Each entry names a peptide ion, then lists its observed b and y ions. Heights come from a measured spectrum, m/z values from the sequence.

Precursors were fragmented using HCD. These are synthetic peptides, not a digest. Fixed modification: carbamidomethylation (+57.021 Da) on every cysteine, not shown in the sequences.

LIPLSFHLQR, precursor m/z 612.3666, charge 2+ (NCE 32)
    peak(175.119, 4) [y1]
    peak(227.175, 6) [b2]
    peak(303.178, 3) [y2]
    peak(324.228, 1) [b3]
    peak(394.214, 6) [y6 2+]
    peak(416.262, 4) [y3]
    peak(450.756, 6) [y7 2+]
    peak(499.283, 100) [y8 2+]
    peak(553.320, 11) [y4]
    peak(555.825, 3) [y9 2+]
    peak(700.389, 9) [y5]
    peak(787.421, 24) [y6]
    peak(900.505, 8) [y7]
    peak(997.558, 45) [y8]

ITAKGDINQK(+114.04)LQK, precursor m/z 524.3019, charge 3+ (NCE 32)
    peak(147.113, 46) [y1]
    peak(215.139, 31) [b2]
    peak(275.171, 29) [y2]
    peak(293.663, 3) [b6 2+]
    peak(315.700, 2) [y4 2+]
    peak(379.730, 5) [y5 2+]
    peak(388.255, 46) [y3]
    peak(407.227, 5) [b8 2+]
    peak(414.271, 2) [b4]
    peak(436.751, 4) [y6 2+]
    peak(493.293, 2) [y7 2+]
    peak(579.317, 3) [y9 2+]
    peak(586.320, 54) [b6]
    peak(592.325, 8) [b10 2+]
    peak(630.393, 60) [y4]
    peak(643.365, 37) [y10 2+]
    peak(648.867, 1) [b11 2+]
    peak(678.883, 56) [y11 2+]
    peak(699.404, 35) [b7]
    peak(729.407, 100) [y12 2+]
    peak(758.452, 27) [y5]
    peak(813.446, 12) [b8]
    peak(872.495, 22) [y6]
    peak(941.505, 15) [b9]
    peak(985.579, 6) [y7]
    peak(1100.606, 6) [y8]
    peak(1157.627, 27) [y9]
    peak(1183.643, 6) [b10]
    peak(1285.722, 3) [y10]

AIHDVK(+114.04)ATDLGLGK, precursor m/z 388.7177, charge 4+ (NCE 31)
    peak(147.113, 33) [y1]
    peak(159.113, 5) [y3 2+]
    peak(185.128, 8) [b2]
    peak(187.624, 3) [y4 2+]
    peak(204.134, 98) [y2]
    peak(219.111, 2) [b4 2+]
    peak(244.166, 2) [y5 2+]
    peak(317.218, 29) [y3]
    peak(322.187, 16) [b3]
    peak(374.240, 100) [y4]
    peak(389.714, 8) [b6 2+]
    peak(425.233, 6) [b7 2+]
    peak(437.214, 27) [b4]
    peak(475.756, 3) [b8 2+]
    peak(487.324, 12) [y5]
    peak(533.270, 15) [b9 2+]
    peak(536.283, 32) [b5]
    peak(602.351, 6) [y6]
    peak(703.398, 2) [y7]
    peak(778.421, 7) [b6]
    peak(849.458, 2) [b7]

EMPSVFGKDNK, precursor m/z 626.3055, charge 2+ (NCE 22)
    peak(147.113, 1) [y1]
    peak(261.090, 8) [b2]
    peak(261.156, 12) [y2]
    peak(376.183, 1) [y3]
    peak(496.264, 100) [y9 2+]
    peak(544.244, 1) [b5]
    peak(561.299, 5) [y5]
    peak(561.784, 6) [y10 2+]
    peak(691.312, 2) [b6]
    peak(708.367, 10) [y6]
    peak(807.436, 3) [y7]
    peak(894.468, 3) [y8]
    peak(991.521, 25) [y9]

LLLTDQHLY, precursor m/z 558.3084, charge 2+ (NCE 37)
    peak(182.081, 5) [y1]
    peak(227.175, 100) [b2]
    peak(295.165, 8) [y2]
    peak(340.259, 3) [b3]
    peak(432.224, 51) [y3]
    peak(560.283, 10) [y4]
    peak(675.310, 11) [y5]
    peak(776.357, 23) [y6]
    peak(821.452, 4) [b7]
    peak(889.441, 20) [y7]
    peak(1002.525, 4) [y8]

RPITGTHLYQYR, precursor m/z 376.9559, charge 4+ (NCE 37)
    peak(175.119, 31) [y1]
    peak(254.161, 100) [b2]
    peak(263.161, 2) [b5 2+]
    peak(338.182, 16) [y2]
    peak(367.245, 37) [b3]
    peak(382.214, 1) [b7 2+]
    peak(440.227, 14) [y6 2+]
    peak(466.241, 17) [y3]
    peak(490.751, 1) [y7 2+]
    peak(519.262, 2) [y8 2+]
    peak(626.362, 3) [b6]
    peak(629.304, 61) [y4]
    peak(742.388, 55) [y5]
    peak(763.421, 1) [b7]
    peak(879.447, 9) [y6]
    peak(980.495, 1) [y7]
    peak(1037.516, 2) [y8]

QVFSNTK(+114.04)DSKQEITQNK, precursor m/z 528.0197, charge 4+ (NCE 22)
    peak(228.134, 13) [b2]
    peak(261.156, 5) [y2]
    peak(389.214, 5) [y3]
    peak(430.727, 5) [y7 2+]
    peak(478.251, 18) [y11 3+]
    peak(490.262, 52) [y4]
    peak(511.934, 24) [y12 3+]
    peak(538.291, 27) [y9 2+]
    peak(549.948, 10) [y13 3+]
    peak(576.278, 4) [b5]
    peak(578.959, 45) [y14 3+]
    peak(595.804, 90) [y10 2+]
    peak(603.346, 18) [y5]
    peak(627.982, 100) [y15 3+]
    peak(677.325, 7) [b6]
    peak(716.873, 15) [y11 2+]
    peak(732.389, 8) [y6]
    peak(753.863, 5) [b12 2+]
    peak(767.397, 8) [y12 2+]
    peak(860.447, 5) [y7]
    peak(867.934, 11) [y14 2+]

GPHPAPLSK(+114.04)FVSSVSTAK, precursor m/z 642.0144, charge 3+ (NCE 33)
    peak(147.113, 16) [y1]
    peak(155.081, 3) [b2]
    peak(218.150, 9) [y2]
    peak(279.145, 3) [b6 2+]
    peak(292.140, 46) [b3]
    peak(319.198, 11) [y3]
    peak(406.230, 23) [y4]
    peak(460.230, 24) [b5]
    peak(500.272, 5) [b9 2+]
    peak(505.298, 8) [y5]
    peak(557.283, 3) [b6]
    peak(573.806, 11) [b10 2+]
    peak(584.322, 6) [y10 2+]
    peak(592.330, 20) [y6]
    peak(623.341, 9) [b11 2+]
    peak(627.838, 5) [y11 2+]
    peak(670.367, 36) [b7]
    peak(679.362, 100) [y7]
    peak(732.906, 23) [y13 2+]
    peak(757.399, 25) [b8]
    peak(768.425, 4) [y14 2+]
    peak(778.430, 73) [y8]
    peak(816.951, 11) [y15 2+]
    peak(885.481, 4) [y16 2+]
    peak(889.465, 3) [b17 2+]
    peak(925.499, 69) [y9]
    peak(999.537, 13) [b9]
    peak(1146.605, 4) [b10]
    peak(1167.637, 5) [y10]
    peak(1254.669, 5) [y11]

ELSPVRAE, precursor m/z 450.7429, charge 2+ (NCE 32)
    peak(148.060, 3) [y1]
    peak(219.098, 2) [y2]
    peak(243.134, 11) [b2]
    peak(286.164, 78) [y5 2+]
    peak(329.680, 8) [y6 2+]
    peak(375.199, 23) [y3]
    peak(474.267, 35) [y4]
    peak(571.320, 100) [y5]
    peak(658.352, 90) [y6]
    peak(771.436, 3) [y7]

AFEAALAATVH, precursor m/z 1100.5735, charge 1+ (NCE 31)
    peak(156.077, 98) [y1]
    peak(255.145, 33) [y2]
    peak(348.155, 46) [b3]
    peak(356.193, 45) [y3]
    peak(419.193, 61) [b4]
    peak(427.230, 51) [y4]
    peak(490.230, 95) [b5]
    peak(498.267, 59) [y5]
    peak(603.314, 88) [b6]
    peak(611.351, 22) [y6]
    peak(674.351, 100) [b7]
    peak(745.388, 41) [b8]

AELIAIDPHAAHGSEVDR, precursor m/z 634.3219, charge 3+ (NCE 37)
    peak(175.119, 24) [y1]
    peak(201.087, 71) [b2]
    peak(314.171, 31) [b3]
    peak(389.214, 5) [y3]
    peak(400.188, 3) [y7 2+]
    peak(427.255, 3) [b4]
    peak(471.225, 5) [y9 2+]
    peak(539.755, 37) [y10 2+]
    peak(588.281, 100) [y11 2+]
    peak(605.289, 9) [y5]
    peak(645.795, 8) [y12 2+]
    peak(662.310, 29) [y6]
    peak(702.337, 2) [y13 2+]
    peak(737.855, 13) [y14 2+]
    peak(794.397, 2) [y15 2+]
    peak(799.369, 34) [y7]
    peak(870.406, 45) [y8]
    peak(941.444, 57) [y9]
    peak(1078.502, 10) [y10]
    peak(1175.555, 19) [y11]
    peak(1290.582, 5) [y12]

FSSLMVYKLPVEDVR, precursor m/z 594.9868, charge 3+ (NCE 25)
    peak(175.119, 1) [y1]
    peak(235.108, 26) [b2]
    peak(274.187, 28) [y2]
    peak(322.140, 7) [b3]
    peak(357.693, 25) [y6 2+]
    peak(389.214, 6) [y3]
    peak(414.235, 4) [y7 2+]
    peak(435.224, 4) [b4]
    peak(478.282, 8) [y8 2+]
    peak(518.257, 11) [y4]
    peak(535.291, 3) [b9 2+]
    peak(559.814, 23) [y9 2+]
    peak(566.264, 4) [b5]
    peak(609.348, 41) [y10 2+]
    peak(617.325, 5) [y5]
    peak(665.333, 4) [b6]
    peak(674.868, 75) [y11 2+]
    peak(714.378, 57) [y6]
    peak(731.410, 20) [y12 2+]
    peak(774.926, 100) [y13 2+]
    peak(818.442, 56) [y14 2+]
    peak(827.462, 15) [y7]
    peak(955.557, 5) [y8]
    peak(956.491, 5) [b8]
    peak(1069.575, 9) [b9]
    peak(1118.620, 4) [y9]

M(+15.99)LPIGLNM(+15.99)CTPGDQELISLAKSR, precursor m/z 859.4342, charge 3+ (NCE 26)
    peak(175.119, 10) [y1]
    peak(261.127, 55) [b2]
    peak(262.151, 3) [y2]
    peak(358.180, 10) [b3]
    peak(390.246, 6) [y3]
    peak(444.287, 6) [y8 2+]
    peak(461.283, 13) [y4]
    peak(471.264, 13) [b4]
    peak(528.285, 6) [b5]
    peak(641.369, 6) [b6]
    peak(661.399, 32) [y6]
    peak(707.388, 26) [y13 2+]
    peak(757.912, 6) [y14 2+]
    peak(774.483, 16) [y7]
    peak(837.928, 10) [y15 2+]
    peak(887.567, 13) [y8]
    peak(911.445, 10) [y16 2+]
    peak(968.467, 23) [y17 2+]
    peak(1025.009, 6) [y18 2+]
    peak(1053.520, 45) [y19 2+]
    peak(1110.062, 10) [y20 2+]
    peak(1144.668, 6) [y10]
    peak(1158.588, 100) [y21 2+]
    peak(1163.526, 6) [b10]
    peak(1413.770, 19) [y13]